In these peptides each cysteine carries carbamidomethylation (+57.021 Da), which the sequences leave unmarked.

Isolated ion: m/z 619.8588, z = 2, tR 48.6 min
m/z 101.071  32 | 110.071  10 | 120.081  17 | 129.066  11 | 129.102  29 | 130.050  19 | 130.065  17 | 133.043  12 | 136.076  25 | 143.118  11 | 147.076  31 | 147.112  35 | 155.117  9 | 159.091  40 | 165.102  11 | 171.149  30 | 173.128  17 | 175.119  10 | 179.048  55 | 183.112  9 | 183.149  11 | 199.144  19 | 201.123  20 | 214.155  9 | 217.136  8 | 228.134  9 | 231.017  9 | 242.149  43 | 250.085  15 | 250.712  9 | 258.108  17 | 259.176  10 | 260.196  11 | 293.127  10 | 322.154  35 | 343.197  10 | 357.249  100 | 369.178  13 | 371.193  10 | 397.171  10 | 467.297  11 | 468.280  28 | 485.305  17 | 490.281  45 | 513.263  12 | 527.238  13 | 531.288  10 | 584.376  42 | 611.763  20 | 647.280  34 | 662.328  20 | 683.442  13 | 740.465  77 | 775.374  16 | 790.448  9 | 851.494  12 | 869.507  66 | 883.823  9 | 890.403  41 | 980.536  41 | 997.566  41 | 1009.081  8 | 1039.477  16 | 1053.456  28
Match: AGIQEGVVQPLK [0.99]
Chemical formula: C55H95N15O17; Calculated monoisotopic mass: 1237.7030 Da; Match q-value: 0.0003; Observed mass: 1237.703 Da
Peak labels: y3 357.249 | y7 740.465 | y8 869.507 | y9-H2O^2 490.281 | b3 242.149 | y5 584.376 | y9-NH3 980.536 | y9 997.566 | y1 147.112 | a2 101.071 | internal VV-CO 171.149 | y1-H2O 129.102 | y4-NH3 468.280 | internal VV 199.144 | y4 485.305 | internal QE 258.108 | y6 683.442 | y8-H2O 851.494 | b2 129.066 | y2 260.196 | y4-H2O 467.297 | internal IQE 371.193 | a3 214.155 | internal VQ 228.134

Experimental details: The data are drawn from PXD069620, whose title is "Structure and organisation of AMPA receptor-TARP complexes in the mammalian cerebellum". The sample under study is from Sus scrofa domesticus. Synaptosomes were solubilised in digitonin or LMNG, with optional anti-GluA2 pre-depletion, then GluA4 complexes were purified by nanobody. Eluates were reduced, alkylated and trypsin-digested, then desalted on stage tips. Nano-LC C18 Q Exactive Plus DDA top15; MaxQuant LFQ/iBAQ. Sample details: material: cerebellar synaptosome AMPA receptor complexes; treatment: GluA4 nanobody (Nb74) pull-down. The sample was digested using trypsin. Fragmentation: HCD; instrument: Q Exactive Plus.